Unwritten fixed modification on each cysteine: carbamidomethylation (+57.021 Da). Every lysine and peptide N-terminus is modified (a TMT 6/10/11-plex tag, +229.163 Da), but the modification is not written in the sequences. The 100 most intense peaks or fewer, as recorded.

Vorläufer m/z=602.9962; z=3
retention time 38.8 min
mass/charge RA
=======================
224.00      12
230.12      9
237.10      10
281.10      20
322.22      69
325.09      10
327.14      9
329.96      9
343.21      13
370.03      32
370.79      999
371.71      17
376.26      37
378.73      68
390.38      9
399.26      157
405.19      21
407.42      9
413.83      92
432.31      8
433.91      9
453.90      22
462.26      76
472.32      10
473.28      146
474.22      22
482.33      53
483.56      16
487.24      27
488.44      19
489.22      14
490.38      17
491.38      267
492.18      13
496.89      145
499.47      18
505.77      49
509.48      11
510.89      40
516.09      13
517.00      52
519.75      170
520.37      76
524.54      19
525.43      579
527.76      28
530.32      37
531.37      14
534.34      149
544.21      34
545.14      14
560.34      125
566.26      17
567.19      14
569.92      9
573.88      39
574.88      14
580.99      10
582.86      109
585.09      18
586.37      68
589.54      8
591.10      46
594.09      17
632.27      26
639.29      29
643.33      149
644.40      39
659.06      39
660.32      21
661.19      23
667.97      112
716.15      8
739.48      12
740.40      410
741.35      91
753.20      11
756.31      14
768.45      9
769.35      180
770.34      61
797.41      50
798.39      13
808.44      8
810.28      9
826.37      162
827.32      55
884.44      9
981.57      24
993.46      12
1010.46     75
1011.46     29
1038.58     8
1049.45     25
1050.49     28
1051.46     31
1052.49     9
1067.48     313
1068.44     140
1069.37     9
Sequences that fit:
* GP(ox)SGPQGPSGPP(ox)GPK [70%]
* other [30%]
Measured neutral mass: 1805.967 Da
Annotation:
y4^2+	322.22
y5^2+	370.79
y1	376.26
y6^2+	399.26
b7^2+	413.83
b8^2+	462.26
y2	473.28
y2 M+1	474.22
b3	487.24
y8^2+	491.38
b9-H2O^2+	496.89
b9^2+	505.77
y9^2+	519.75
b10-H2O^2+	525.43
y3	530.32
y3 M+1	531.37
b10^2+	534.34
b4	544.21
b4 M+1	545.14
b11^2+	582.86
y11^2+	632.27
b12^2+	639.29
y4	643.33
y4 M+1	644.40
b13^2+	667.97
y5	740.40
y5 M+1	741.35
b6	769.35
b6 M+1	770.34
y6	797.41
y6 M+1	798.39
b7	826.37
b7 M+1	827.32
y8	981.57
b9	1010.46
b9 M+1	1011.46
b10-H2O	1049.45
b10-NH3	1050.49
b10	1067.48
b10 M+1	1068.44

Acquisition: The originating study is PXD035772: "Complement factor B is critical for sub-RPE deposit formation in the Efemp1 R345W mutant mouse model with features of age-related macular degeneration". Sample from Mus musculus. The proteins underwent trypsin digestion. Fragment spectra were generated by CID and measured on Orbitrap Fusion Lumos. Fragments were measured at unit resolution, so match them within 0.5 m/z.